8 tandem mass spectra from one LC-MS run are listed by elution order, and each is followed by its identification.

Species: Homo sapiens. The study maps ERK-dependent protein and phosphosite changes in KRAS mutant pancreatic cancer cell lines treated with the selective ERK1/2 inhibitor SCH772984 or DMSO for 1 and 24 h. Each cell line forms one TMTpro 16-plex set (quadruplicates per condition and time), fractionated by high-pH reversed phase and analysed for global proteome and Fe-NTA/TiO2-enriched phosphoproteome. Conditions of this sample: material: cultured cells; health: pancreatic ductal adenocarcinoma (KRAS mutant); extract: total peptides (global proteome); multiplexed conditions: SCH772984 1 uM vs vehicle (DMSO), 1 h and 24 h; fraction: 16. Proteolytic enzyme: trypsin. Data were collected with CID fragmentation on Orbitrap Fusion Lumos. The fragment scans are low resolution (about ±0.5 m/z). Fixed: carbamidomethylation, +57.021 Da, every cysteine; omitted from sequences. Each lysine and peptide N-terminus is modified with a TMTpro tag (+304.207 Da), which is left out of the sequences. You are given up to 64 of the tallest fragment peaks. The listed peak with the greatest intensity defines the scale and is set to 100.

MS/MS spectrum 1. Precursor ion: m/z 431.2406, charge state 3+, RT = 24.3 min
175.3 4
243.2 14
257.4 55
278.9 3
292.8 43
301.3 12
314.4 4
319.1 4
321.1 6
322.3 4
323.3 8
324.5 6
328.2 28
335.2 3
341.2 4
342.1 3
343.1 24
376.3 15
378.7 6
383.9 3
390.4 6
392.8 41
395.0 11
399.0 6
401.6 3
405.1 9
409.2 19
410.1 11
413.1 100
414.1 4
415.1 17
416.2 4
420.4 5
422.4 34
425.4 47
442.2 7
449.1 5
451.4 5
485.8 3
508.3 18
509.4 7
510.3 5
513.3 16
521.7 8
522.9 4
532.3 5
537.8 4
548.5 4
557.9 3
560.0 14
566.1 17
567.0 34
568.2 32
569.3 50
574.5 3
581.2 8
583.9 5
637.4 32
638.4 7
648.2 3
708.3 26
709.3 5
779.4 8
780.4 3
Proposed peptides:
- AHAAEVSFR (prob. 99%)
Formula: C51[13C]7H91N15[15N]2O16 | Calculated monoisotopic mass: 1290.7005 Da | Intensity explained: 43% | Protein match: Protein TASOR 2 (TASOR2, Q5VWN6)
Peak annotations:
175.3 4 y1
243.2 14 n/a
257.4 55 b2 2+
278.9 3 n/a
292.8 43 b3 2+
301.3 12 n/a
314.4 4 n/a
319.1 4 n/a
321.1 6 n/a
322.3 4 n/a
323.3 8 n/a
324.5 6 n/a
328.2 28 b4 2+
335.2 3 n/a
341.2 4 n/a
342.1 3 n/a
343.1 24 n/a
376.3 15 b1
378.7 6 n/a
383.9 3 n/a
390.4 6 y7 2+
392.8 41 b5 2+
395.0 11 n/a
399.0 6 n/a
401.6 3 n/a
405.1 9 n/a
409.2 19 y3
410.1 11 n/a
413.1 100 n/a
414.1 4 n/a
415.1 17 n/a
416.2 4 n/a
420.4 5 n/a
422.4 34 n/a
425.4 47 precursor-H2O 3+
442.2 7 b6 2+
449.1 5 n/a
451.4 5 n/a
485.8 3 b7 2+
508.3 18 y4
509.4 7 y4 isotope
510.3 5 n/a
513.3 16 b2
521.7 8 n/a
522.9 4 n/a
532.3 5 n/a
537.8 4 n/a
548.5 4 n/a
557.9 3 n/a
560.0 14 n/a
566.1 17 n/a
567.0 34 n/a
568.2 32 n/a
569.3 50 n/a
574.5 3 n/a
581.2 8 n/a
583.9 5 n/a
637.4 32 y5
638.4 7 y5 isotope
648.2 3 n/a
708.3 26 y6
709.3 5 y6 isotope
779.4 8 y7
780.4 3 y7 isotope

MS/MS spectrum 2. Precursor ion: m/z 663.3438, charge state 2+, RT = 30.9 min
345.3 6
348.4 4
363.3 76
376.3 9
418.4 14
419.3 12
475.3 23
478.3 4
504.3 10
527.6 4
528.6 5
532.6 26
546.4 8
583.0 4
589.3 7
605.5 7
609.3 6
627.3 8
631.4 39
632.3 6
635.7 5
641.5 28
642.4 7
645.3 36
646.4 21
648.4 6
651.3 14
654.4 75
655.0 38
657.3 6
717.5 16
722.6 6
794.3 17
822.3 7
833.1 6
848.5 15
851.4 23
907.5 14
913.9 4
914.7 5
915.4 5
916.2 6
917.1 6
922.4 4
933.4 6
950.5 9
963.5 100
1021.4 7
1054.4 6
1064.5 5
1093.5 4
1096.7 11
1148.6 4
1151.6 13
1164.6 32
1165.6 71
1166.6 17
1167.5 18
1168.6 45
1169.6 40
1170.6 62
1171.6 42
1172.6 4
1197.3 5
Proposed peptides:
- NLGQMDTSR (prob. 99%)
Formula: C47[13C]7H93N15[15N]2O19S | Calculated monoisotopic mass: 1324.6730 Da | Intensity explained: 35% | Protein match: Transcriptional-regulating factor 1 (TRERF1, Q96PN7)
Peak annotations:
345.3 6 y3-H2O
348.4 4 n/a
363.3 76 y3
376.3 9 n/a
418.4 14 n/a
419.3 12 b1
475.3 23 n/a
478.3 4 y4
504.3 10 a2
527.6 4 n/a
528.6 5 n/a
532.6 26 b2
546.4 8 n/a
583.0 4 n/a
589.3 7 b3
605.5 7 n/a
609.3 6 y5
627.3 8 n/a
631.4 39 n/a
632.3 6 n/a
635.7 5 n/a
641.5 28 n/a
642.4 7 n/a
645.3 36 n/a
646.4 21 n/a
648.4 6 n/a
651.3 14 n/a
654.4 75 precursor-H2O 2+
655.0 38 n/a
657.3 6 n/a
717.5 16 b4
722.6 6 n/a
794.3 17 y7
822.3 7 n/a
833.1 6 n/a
848.5 15 b5
851.4 23 n/a
907.5 14 y8
913.9 4 n/a
914.7 5 n/a
915.4 5 n/a
916.2 6 n/a
917.1 6 n/a
922.4 4 n/a
933.4 6 n/a
950.5 9 n/a
963.5 100 b6
1021.4 7 n/a
1054.4 6 n/a
1064.5 5 b7
1093.5 4 n/a
1096.7 11 n/a
1148.6 4 n/a
1151.6 13 b8
1164.6 32 n/a
1165.6 71 n/a
1166.6 17 n/a
1167.5 18 n/a
1168.6 45 n/a
1169.6 40 n/a
1170.6 62 n/a
1171.6 42 n/a
1172.6 4 n/a
1197.3 5 n/a

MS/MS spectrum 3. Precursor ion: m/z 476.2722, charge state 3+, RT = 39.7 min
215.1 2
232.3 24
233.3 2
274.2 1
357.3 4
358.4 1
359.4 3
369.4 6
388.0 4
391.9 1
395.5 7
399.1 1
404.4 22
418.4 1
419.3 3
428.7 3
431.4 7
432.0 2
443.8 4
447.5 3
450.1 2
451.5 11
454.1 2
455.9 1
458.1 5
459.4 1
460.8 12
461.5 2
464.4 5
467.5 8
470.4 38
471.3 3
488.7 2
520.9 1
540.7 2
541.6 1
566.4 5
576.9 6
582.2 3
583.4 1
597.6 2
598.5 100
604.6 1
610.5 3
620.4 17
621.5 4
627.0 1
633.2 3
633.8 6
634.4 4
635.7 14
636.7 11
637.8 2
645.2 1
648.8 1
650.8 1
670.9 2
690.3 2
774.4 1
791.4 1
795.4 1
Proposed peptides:
- SDLPGSDK (prob. 99%)
Formula: C49[13C]14H105N11[15N]4O21 | Calculated monoisotopic mass: 1425.7961 Da | Intensity explained: 31% | Protein match: Na(+)/H(+) exchange regulatory cofactor NHE-RF2 (NHERF2, Q15599)
Peak annotations:
215.1 2 n/a
232.3 24 n/a
233.3 2 n/a
274.2 1 n/a
357.3 4 n/a
358.4 1 n/a
359.4 3 b4 2+
369.4 6 n/a
388.0 4 b5 2+
391.9 1 n/a
395.5 7 n/a
399.1 1 n/a
404.4 22 y5 2+
418.4 1 n/a
419.3 3 n/a
428.7 3 n/a
431.4 7 b6 2+
432.0 2 n/a
443.8 4 n/a
447.5 3 n/a
450.1 2 n/a
451.5 11 y1
454.1 2 n/a
455.9 1 n/a
458.1 5 n/a
459.4 1 n/a
460.8 12 y6 2+
461.5 2 n/a
464.4 5 n/a
467.5 8 n/a
470.4 38 precursor-H2O 3+
471.3 3 n/a
488.7 2 n/a
520.9 1 n/a
540.7 2 n/a
541.6 1 n/a
566.4 5 y2
576.9 6 n/a
582.2 3 n/a
583.4 1 n/a
597.6 2 n/a
598.5 100 n/a
604.6 1 n/a
610.5 3 n/a
620.4 17 b3
621.5 4 b3 isotope
627.0 1 n/a
633.2 3 n/a
633.8 6 n/a
634.4 4 n/a
635.7 14 n/a
636.7 11 n/a
637.8 2 n/a
645.2 1 n/a
648.8 1 n/a
650.8 1 n/a
670.9 2 n/a
690.3 2 n/a
774.4 1 n/a
791.4 1 n/a
795.4 1 n/a

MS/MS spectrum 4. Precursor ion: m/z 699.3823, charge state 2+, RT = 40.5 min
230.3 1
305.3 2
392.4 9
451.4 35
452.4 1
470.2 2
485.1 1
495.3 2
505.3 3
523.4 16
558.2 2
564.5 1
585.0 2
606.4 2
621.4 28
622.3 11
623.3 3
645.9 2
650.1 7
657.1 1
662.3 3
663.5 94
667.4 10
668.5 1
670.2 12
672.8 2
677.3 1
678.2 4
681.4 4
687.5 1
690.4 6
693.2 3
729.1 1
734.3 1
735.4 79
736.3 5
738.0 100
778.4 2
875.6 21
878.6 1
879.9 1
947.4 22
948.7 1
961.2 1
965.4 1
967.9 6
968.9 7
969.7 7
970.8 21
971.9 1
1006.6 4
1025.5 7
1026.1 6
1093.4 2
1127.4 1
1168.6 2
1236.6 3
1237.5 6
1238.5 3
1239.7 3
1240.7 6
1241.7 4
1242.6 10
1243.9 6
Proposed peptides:
- SMPDPDK (prob. 98%)
Formula: C48[13C]14H102N10[15N]4O19S | Calculated monoisotopic mass: 1396.7517 Da | Intensity explained: 47% | Protein match: Rho GTPase-activating protein 29 (ARHGAP29, Q52LW3)
Peak annotations:
230.3 1 n/a
305.3 2 n/a
392.4 9 b1
451.4 35 y1
452.4 1 y1 isotope
470.2 2 n/a
485.1 1 n/a
495.3 2 n/a
505.3 3 b2-H2O
523.4 16 b2
558.2 2 n/a
564.5 1 n/a
585.0 2 n/a
606.4 2 n/a
621.4 28 n/a
622.3 11 n/a
623.3 3 n/a
645.9 2 n/a
650.1 7 n/a
657.1 1 n/a
662.3 3 n/a
663.5 94 y3
667.4 10 n/a
668.5 1 n/a
670.2 12 n/a
672.8 2 n/a
677.3 1 n/a
678.2 4 n/a
681.4 4 n/a
687.5 1 n/a
690.4 6 n/a
693.2 3 n/a
729.1 1 n/a
734.3 1 n/a
735.4 79 b4
736.3 5 b4 isotope
738.0 100 n/a
778.4 2 n/a
875.6 21 y5
878.6 1 n/a
879.9 1 n/a
947.4 22 b6
948.7 1 n/a
961.2 1 n/a
965.4 1 n/a
967.9 6 n/a
968.9 7 n/a
969.7 7 n/a
970.8 21 n/a
971.9 1 n/a
1006.6 4 y6
1025.5 7 n/a
1026.1 6 n/a
1093.4 2 n/a
1127.4 1 n/a
1168.6 2 n/a
1236.6 3 n/a
1237.5 6 n/a
1238.5 3 n/a
1239.7 3 n/a
1240.7 6 n/a
1241.7 4 n/a
1242.6 10 n/a
1243.9 6 n/a

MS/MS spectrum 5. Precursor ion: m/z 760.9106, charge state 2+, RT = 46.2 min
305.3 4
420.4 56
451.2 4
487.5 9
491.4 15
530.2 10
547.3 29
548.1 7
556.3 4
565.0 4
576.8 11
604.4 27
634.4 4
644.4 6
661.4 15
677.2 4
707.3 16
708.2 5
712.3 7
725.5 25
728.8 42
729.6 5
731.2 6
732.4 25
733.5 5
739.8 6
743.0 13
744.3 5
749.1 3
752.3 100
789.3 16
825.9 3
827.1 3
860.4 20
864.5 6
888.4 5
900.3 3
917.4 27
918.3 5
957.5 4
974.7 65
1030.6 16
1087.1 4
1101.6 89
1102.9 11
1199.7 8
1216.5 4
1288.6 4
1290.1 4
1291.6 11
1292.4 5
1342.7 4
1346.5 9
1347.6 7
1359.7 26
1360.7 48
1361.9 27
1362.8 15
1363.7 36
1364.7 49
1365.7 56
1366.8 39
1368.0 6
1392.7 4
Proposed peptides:
- DALQQNPGAFR (prob. 99%)
Formula: C60[13C]7H106N18[15N]2O20 | Calculated monoisotopic mass: 1519.8068 Da | Intensity explained: 50%
Peak annotations:
305.3 4 n/a
420.4 56 b1
451.2 4 n/a
487.5 9 n/a
491.4 15 b2
530.2 10 y5-NH3
547.3 29 y5
548.1 7 y5 isotope
556.3 4 n/a
565.0 4 n/a
576.8 11 n/a
604.4 27 b3
634.4 4 n/a
644.4 6 y6-NH3
661.4 15 y6
677.2 4 n/a
707.3 16 n/a
708.2 5 n/a
712.3 7 n/a
725.5 25 n/a
728.8 42 n/a
729.6 5 n/a
731.2 6 n/a
732.4 25 b4
733.5 5 b4 isotope
739.8 6 n/a
743.0 13 n/a
744.3 5 n/a
749.1 3 n/a
752.3 100 precursor-H2O 2+
789.3 16 y7
825.9 3 n/a
827.1 3 n/a
860.4 20 b5
864.5 6 n/a
888.4 5 n/a
900.3 3 n/a
917.4 27 y8
918.3 5 y8 isotope
957.5 4 b6-NH3
974.7 65 b6
1030.6 16 y9
1087.1 4 n/a
1101.6 89 y10
1102.9 11 n/a
1199.7 8 b9
1216.5 4 n/a
1288.6 4 n/a
1290.1 4 n/a
1291.6 11 n/a
1292.4 5 n/a
1342.7 4 n/a
1346.5 9 b10
1347.6 7 b10 isotope
1359.7 26 n/a
1360.7 48 n/a
1361.9 27 n/a
1362.8 15 n/a
1363.7 36 n/a
1364.7 49 n/a
1365.7 56 n/a
1366.8 39 n/a
1368.0 6 n/a
1392.7 4 n/a

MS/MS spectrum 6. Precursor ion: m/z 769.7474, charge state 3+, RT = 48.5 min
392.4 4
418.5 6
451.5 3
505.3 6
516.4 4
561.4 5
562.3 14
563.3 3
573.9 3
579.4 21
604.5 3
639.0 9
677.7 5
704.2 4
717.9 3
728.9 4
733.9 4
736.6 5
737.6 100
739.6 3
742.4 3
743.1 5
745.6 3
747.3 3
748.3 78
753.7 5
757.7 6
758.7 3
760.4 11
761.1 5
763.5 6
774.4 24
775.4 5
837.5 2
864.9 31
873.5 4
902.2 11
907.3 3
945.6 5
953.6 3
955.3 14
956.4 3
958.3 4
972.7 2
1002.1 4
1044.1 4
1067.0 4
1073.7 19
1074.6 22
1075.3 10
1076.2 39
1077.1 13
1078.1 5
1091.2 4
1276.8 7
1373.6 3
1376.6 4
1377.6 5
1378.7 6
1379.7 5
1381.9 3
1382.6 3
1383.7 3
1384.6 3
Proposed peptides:
- SLGPDTRPPECVDQK (prob. 99%)
Formula: C86[13C]14H165N23[15N]4O32S | Calculated monoisotopic mass: 2306.2186 Da | Intensity explained: 23% | Protein match: Polypeptide N-acetylgalactosaminyltransferase 6 (GALNT6, Q8NCL4)
Peak annotations:
392.4 4 n/a
418.5 6 n/a
451.5 3 n/a
505.3 6 b2
516.4 4 b7 2+
561.4 5 y2-H2O
562.3 14 b3
563.3 3 b3 isotope
573.9 3 n/a
579.4 21 y2
604.5 3 n/a
639.0 9 y8 2+
677.7 5 n/a
704.2 4 n/a
717.9 3 n/a
728.9 4 n/a
733.9 4 n/a
736.6 5 n/a
737.6 100 n/a
739.6 3 n/a
742.4 3 n/a
743.1 5 n/a
745.6 3 n/a
747.3 3 n/a
748.3 78 n/a
753.7 5 n/a
757.7 6 n/a
758.7 3 n/a
760.4 11 n/a
761.1 5 n/a
763.5 6 n/a
774.4 24 b5
775.4 5 n/a
837.5 2 n/a
864.9 31 b13 2+
873.5 4 y12 2+
902.2 11 y13 2+
907.3 3 n/a
945.6 5 n/a
953.6 3 y5
955.3 14 n/a
956.4 3 n/a
958.3 4 n/a
972.7 2 n/a
1002.1 4 n/a
1044.1 4 n/a
1067.0 4 n/a
1073.7 19 n/a
1074.6 22 n/a
1075.3 10 n/a
1076.2 39 n/a
1077.1 13 n/a
1078.1 5 n/a
1091.2 4 n/a
1276.8 7 y8
1373.6 3 n/a
1376.6 4 n/a
1377.6 5 n/a
1378.7 6 n/a
1379.7 5 n/a
1381.9 3 n/a
1382.6 3 n/a
1383.7 3 n/a
1384.6 3 n/a

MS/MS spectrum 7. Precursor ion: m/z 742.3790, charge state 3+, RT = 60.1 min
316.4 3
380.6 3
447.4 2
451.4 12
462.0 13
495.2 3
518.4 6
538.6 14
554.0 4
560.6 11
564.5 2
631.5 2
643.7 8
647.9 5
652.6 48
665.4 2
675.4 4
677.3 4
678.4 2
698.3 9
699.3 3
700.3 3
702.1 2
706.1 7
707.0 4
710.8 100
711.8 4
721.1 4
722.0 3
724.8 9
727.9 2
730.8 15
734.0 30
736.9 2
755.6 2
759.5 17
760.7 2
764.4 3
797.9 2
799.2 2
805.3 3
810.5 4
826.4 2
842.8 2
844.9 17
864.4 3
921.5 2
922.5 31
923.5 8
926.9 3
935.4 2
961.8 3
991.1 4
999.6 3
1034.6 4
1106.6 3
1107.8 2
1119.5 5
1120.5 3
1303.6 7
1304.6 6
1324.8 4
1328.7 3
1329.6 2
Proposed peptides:
- AAALQYPSPSAAQDM(ox)VER (prob. 99%)
Formula: C89[13C]7H154N24[15N]2O32S | Calculated monoisotopic mass: 2224.1119 Da | Intensity explained: 44% | Protein match: Breast cancer anti-estrogen resistance protein 1 (BCAR1, P56945)
Peak annotations:
316.4 3 n/a
380.6 3 n/a
447.4 2 b2
451.4 12 n/a
462.0 13 b6 2+
495.2 3 n/a
518.4 6 b3
538.6 14 n/a
554.0 4 n/a
560.6 11 y10 2+
564.5 2 n/a
631.5 2 b4
643.7 8 y12-H2O 2+ or y12-NH3 2+
647.9 5 n/a
652.6 48 y12 2+
665.4 2 y5
675.4 4 n/a
677.3 4 n/a
678.4 2 n/a
698.3 9 n/a
699.3 3 n/a
700.3 3 n/a
702.1 2 n/a
706.1 7 n/a
707.0 4 n/a
710.8 100 n/a
711.8 4 n/a
721.1 4 n/a
722.0 3 n/a
724.8 9 y13-H2O 2+
727.9 2 n/a
730.8 15 n/a
734.0 30 y13 2+
736.9 2 n/a
755.6 2 n/a
759.5 17 b5
760.7 2 b5 isotope
764.4 3 n/a
797.9 2 y14 2+
799.2 2 n/a
805.3 3 n/a
810.5 4 n/a
826.4 2 n/a
842.8 2 n/a
844.9 17 n/a
864.4 3 y7
921.5 2 n/a
922.5 31 b6
923.5 8 b6 isotope
926.9 3 n/a
935.4 2 y8
961.8 3 n/a
991.1 4 n/a
999.6 3 n/a
1034.6 4 n/a
1106.6 3 b8
1107.8 2 b8 isotope
1119.5 5 y10
1120.5 3 y10 isotope
1303.6 7 y12
1304.6 6 y12 isotope
1324.8 4 n/a
1328.7 3 n/a
1329.6 2 n/a

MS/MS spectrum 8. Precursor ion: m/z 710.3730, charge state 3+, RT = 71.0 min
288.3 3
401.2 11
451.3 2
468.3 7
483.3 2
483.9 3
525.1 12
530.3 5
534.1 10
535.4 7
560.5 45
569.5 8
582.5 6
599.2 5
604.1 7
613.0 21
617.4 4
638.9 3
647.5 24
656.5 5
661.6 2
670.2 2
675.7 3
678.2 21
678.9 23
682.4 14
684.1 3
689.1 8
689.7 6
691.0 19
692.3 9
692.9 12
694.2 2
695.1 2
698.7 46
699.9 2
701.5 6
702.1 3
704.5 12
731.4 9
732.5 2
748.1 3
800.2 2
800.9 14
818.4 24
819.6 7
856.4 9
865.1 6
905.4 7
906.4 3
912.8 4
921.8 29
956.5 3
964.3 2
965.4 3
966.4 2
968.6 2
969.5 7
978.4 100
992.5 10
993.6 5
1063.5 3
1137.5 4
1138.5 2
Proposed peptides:
- TEPSVFTASSSNSELIR (prob. 99%)
Formula: C85[13C]7H150N22[15N]2O33 | Calculated monoisotopic mass: 2128.0973 Da | Intensity explained: 60% | Protein match: Deubiquitinating protein VCPIP1 (VCPIP1, Q96JH7)
Peak annotations:
288.3 3 y2
401.2 11 y3
451.3 2 n/a
468.3 7 n/a
483.3 2 n/a
483.9 3 n/a
525.1 12 n/a
530.3 5 y4
534.1 10 n/a
535.4 7 b2
560.5 45 b8-H2O 2+
569.5 8 b8 2+
582.5 6 n/a
599.2 5 n/a
604.1 7 n/a
613.0 21 b9 2+
617.4 4 y5
638.9 3 n/a
647.5 24 b10-H2O 2+ or y12-H2O 2+
656.5 5 n/a
661.6 2 n/a
670.2 2 n/a
675.7 3 n/a
678.2 21 n/a
678.9 23 n/a
682.4 14 n/a
684.1 3 n/a
689.1 8 n/a
689.7 6 n/a
691.0 19 b11-H2O 2+
692.3 9 n/a
692.9 12 n/a
694.2 2 n/a
695.1 2 n/a
698.7 46 n/a
699.9 2 b11 2+
701.5 6 n/a
702.1 3 n/a
704.5 12 precursor-H2O 3+
731.4 9 y6
732.5 2 y6 isotope
748.1 3 n/a
800.2 2 n/a
800.9 14 b13 2+
818.4 24 y7 or b5
819.6 7 n/a
856.4 9 b14-H2O 2+ or b14-NH3 2+
865.1 6 b14 2+
905.4 7 y8
906.4 3 y8 isotope
912.8 4 n/a
921.8 29 b15 2+
956.5 3 n/a
964.3 2 n/a
965.4 3 n/a
966.4 2 n/a
968.6 2 n/a
969.5 7 n/a
978.4 100 b16 2+
992.5 10 y9
993.6 5 y9 isotope
1063.5 3 y10
1137.5 4 b8
1138.5 2 b8 isotope